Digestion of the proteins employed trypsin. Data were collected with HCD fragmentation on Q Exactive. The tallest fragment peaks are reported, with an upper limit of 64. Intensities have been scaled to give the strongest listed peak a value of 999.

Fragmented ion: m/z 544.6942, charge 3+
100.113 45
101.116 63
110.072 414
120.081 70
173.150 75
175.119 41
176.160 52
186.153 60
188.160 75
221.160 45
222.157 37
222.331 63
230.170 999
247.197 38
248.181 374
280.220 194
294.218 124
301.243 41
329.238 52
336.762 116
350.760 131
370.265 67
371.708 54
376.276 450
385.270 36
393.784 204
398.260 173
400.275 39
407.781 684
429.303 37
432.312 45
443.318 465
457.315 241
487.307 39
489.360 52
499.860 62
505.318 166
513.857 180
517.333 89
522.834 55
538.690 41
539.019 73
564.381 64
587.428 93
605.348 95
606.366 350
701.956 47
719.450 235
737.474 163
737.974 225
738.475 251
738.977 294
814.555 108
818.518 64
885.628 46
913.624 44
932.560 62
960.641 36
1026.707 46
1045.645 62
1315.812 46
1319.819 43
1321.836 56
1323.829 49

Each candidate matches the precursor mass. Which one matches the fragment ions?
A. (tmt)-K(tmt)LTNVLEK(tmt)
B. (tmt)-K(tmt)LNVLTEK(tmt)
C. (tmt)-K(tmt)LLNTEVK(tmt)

Candidate B.

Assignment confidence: very strong
Peak annotations: 230.170 -> tag ion; 294.218 -> b1++; 350.760 -> b2++; 376.276 -> y1; 407.781 -> b3++; 457.315 -> b4++; 487.307 -> y2-H2O; 505.318 -> y2; 513.857 -> b5++; 538.690 -> precursor-H2O+++; 539.019 -> precursor-NH3+++; 564.381 -> b6++; 587.428 -> b1; 606.366 -> y3; 719.450 -> y4; 814.555 -> b3; 818.518 -> y5; 885.628 -> a4; 913.624 -> b4; 932.560 -> y6; 1026.707 -> b5; 1045.645 -> y7